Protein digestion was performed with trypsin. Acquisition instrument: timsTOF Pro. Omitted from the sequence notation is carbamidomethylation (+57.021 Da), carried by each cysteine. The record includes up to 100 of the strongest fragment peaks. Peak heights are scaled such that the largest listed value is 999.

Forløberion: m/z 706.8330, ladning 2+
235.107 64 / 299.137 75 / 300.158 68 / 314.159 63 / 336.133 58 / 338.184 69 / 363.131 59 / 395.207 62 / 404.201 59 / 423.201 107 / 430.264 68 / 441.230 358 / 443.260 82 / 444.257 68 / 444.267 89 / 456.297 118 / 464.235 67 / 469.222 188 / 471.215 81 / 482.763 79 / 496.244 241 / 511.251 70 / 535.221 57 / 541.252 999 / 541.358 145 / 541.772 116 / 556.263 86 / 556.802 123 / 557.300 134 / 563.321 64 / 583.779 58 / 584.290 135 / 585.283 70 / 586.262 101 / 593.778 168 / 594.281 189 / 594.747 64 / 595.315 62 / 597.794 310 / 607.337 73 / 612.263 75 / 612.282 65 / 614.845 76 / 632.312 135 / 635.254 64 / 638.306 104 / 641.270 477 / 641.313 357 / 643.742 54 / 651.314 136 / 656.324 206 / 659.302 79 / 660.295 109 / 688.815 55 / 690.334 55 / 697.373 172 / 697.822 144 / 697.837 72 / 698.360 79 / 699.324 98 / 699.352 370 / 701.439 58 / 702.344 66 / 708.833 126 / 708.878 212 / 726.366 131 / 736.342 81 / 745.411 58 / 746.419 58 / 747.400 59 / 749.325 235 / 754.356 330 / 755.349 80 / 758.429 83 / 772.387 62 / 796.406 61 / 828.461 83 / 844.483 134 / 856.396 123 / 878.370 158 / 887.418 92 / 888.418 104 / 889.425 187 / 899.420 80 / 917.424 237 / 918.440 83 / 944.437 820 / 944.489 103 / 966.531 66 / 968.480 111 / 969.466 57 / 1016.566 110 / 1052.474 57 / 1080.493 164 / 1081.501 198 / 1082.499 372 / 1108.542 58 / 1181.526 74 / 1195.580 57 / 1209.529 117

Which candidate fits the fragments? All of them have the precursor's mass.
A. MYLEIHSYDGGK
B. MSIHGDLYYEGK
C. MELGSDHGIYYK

B, namely MSIHGDLYYEGK. Looking at matched b and y ions, we get 2 for A, 15 for B and 1 for C.

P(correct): 0.99
Ions assigned:
- b3-H2O, 314.16
- internal SIH, 338.18
- internal SIHG, 395.21
- internal IHGD, 423.20
- a4, 441.23
- b4, 469.22
- y4, 496.24
- y9++, 541.25
- y10++, 597.79
- y11-H2O++, 632.31
- b6, 641.27
- y11++, 641.31
- y5, 659.30
- precursor-H2O++, 697.82
- a7, 726.37
- b7-H2O, 736.34
- b7, 754.36
- y6-NH3, 755.35
- y6, 772.39
- y7, 887.42
- y7 M+1, 888.42
- a8, 889.43
- b8-H2O, 899.42
- b8, 917.42
- y8, 944.44
- b9, 1080.49
- y9, 1081.50
- a10, 1181.53
- b10, 1209.53